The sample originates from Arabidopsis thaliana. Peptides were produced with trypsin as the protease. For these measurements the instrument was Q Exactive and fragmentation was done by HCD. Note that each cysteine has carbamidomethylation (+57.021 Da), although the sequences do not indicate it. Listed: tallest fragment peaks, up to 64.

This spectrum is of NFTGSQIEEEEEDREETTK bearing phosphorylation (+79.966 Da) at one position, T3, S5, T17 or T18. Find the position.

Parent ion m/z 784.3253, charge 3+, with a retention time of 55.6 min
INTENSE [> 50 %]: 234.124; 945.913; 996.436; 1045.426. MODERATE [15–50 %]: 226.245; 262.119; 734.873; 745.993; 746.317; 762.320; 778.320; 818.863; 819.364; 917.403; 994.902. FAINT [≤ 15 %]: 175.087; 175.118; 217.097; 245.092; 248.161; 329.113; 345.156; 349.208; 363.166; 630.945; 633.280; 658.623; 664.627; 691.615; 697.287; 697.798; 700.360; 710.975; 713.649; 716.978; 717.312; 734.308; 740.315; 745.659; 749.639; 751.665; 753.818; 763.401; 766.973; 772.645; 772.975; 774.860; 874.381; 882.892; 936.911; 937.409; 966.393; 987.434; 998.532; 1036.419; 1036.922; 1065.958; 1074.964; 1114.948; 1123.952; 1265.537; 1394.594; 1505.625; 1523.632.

b3 at 363.166, y15²⁺ at 966.393 and y16²⁺ at 994.902 can be matched with the modification on S5, but not with it on T3. Placement on S5 fits y12²⁺ at 762.320, y13²⁺ at 818.863 and y14²⁺ at 882.892; placement on T17 does not. Judged by y12²⁺ at 762.320, y13²⁺ at 818.863 and y14²⁺ at 882.892, the fit is to S5 and not to T18. The position is S5, as in NFTGS(ph)QIEEEEEDREETTK.

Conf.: 0.99
Peaks accounted for:
a2: 234.124
y17²⁺: 1045.426
y17-H3PO4²⁺: 996.436
y16-H3PO4²⁺: 945.913
b2: 262.119
y12²⁺: 762.320
precursor-H2O³⁺: 778.320
y16²⁺: 994.902
y13²⁺ iso1: 819.364
y13²⁺: 818.863
y15-H3PO4²⁺: 917.403
b3: 363.166
y14²⁺: 882.892
y17³⁺: 697.287
precursor-H3PO4³⁺: 751.665
y11²⁺: 697.798
b2-NH3: 245.092
y17-NH3²⁺: 1036.922
y15²⁺: 966.393
y12: 1523.632
y2: 248.161
y14-NH3²⁺: 874.381
y3: 349.208
y6: 763.401
y11: 1394.594
y10²⁺: 633.280
y17-H2O²⁺: 1036.419
y12-H2O: 1505.625
y10: 1265.537
b3-H2O: 345.156